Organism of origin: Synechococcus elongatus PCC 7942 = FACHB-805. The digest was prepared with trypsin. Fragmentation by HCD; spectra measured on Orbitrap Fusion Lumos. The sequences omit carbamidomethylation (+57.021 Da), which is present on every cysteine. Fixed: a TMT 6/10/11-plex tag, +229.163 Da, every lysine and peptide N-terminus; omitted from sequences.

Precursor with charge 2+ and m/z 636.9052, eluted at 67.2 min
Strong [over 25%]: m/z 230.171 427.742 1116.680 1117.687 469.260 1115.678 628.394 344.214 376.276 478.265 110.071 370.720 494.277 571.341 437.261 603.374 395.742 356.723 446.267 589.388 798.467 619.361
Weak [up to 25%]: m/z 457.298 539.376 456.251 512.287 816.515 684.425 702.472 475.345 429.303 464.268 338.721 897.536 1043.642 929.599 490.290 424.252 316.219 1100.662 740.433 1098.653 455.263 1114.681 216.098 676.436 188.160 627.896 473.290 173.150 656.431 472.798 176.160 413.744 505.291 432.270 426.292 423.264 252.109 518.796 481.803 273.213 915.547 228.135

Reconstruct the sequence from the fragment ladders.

The precursor ion at m/z 636.9052 carries charge 2+, so its neutral mass is 1271.796 Da.

y ions: C-terminus first, starting mass water plus a proton (19.018):
y1 376.276: +357.258 = K(+229.16)
y2 475.345: +99.069 = V
y3 589.388: +114.043 = N
y4 702.472: +113.084 = L/I
y5 816.515: +114.043 = N
y6 929.599: +113.084 = L/I
What is left from the last y ion to MH+: 343.20 = N with the terminal +229.16

From the N-terminus, the b series, with one proton (1.007) as its origin:
b1 344.214: +343.207 = N with the terminal +229.16
b2 457.298: +113.084 = L/I
b3 571.341: +114.043 = N
b4 684.425: +113.084 = L/I
b5 798.467: +114.042 = N
b6 897.536: +99.069 = V
MH+ less water exceeds the last b ion by 357.26, corresponding to K(+229.16)

The match is NLNLNVK (calculated mass 1271.797 Da). The masses do not tell L from I, so that choice is not read from the ladders.

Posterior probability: 99%
Marked peaks:
230.171  intact tag
316.219  a_1
344.214  b_1
376.276  y_1
429.303  a_2
455.263  LNLN internal
457.298  b_2
475.345  y_2
571.341  b_3
589.388  y_3
627.896  p-H2O 2+
628.394  p-NH3 2+
656.431  a_4
684.425  b_4
702.472  y_4
798.467  b_5
816.515  y_5
897.536  b_6
929.599  y_6